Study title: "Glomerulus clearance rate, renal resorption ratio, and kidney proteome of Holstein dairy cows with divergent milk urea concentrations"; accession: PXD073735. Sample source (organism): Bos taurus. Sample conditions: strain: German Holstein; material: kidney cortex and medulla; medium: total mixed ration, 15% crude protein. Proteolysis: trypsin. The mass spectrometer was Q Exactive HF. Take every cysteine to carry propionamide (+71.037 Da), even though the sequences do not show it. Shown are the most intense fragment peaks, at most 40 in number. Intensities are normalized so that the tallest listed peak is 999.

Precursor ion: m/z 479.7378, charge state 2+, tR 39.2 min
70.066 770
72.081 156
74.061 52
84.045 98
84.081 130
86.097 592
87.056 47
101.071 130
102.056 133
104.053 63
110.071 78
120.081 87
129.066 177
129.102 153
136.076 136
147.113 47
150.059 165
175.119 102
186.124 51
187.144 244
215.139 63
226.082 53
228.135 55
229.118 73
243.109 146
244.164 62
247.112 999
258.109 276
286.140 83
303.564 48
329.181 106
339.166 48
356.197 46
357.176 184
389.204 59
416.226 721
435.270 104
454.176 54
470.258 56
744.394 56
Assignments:
y1	150.059
y2	247.112
b2	129.066
b3	258.109
b4	357.176
b5	470.258
b4-H2O	339.166
a2	101.071
a4	329.181
int(IN)	228.135
int(EV)	229.118
int(NQ)	243.109
int(GEV)	286.140
imm P	70.066
imm V	72.081
imm E-H2O	84.045
imm L/I	86.097
imm N	87.056
imm E	102.056
imm M	104.053
Candidate: AGEVINQPM (prob. 99%)
Modified residues: none
Calculated monoisotopic mass: 957.4590 Da
Explained intensity: 65%
Bond coverage: 6 of 8
Protein: Vinculin (VCL, A0ABI0NNT6)
Position in protein: 890-898
Termini: one end was not made by the enzyme
Order not shown by the fragments: A1-G2, N6-Q7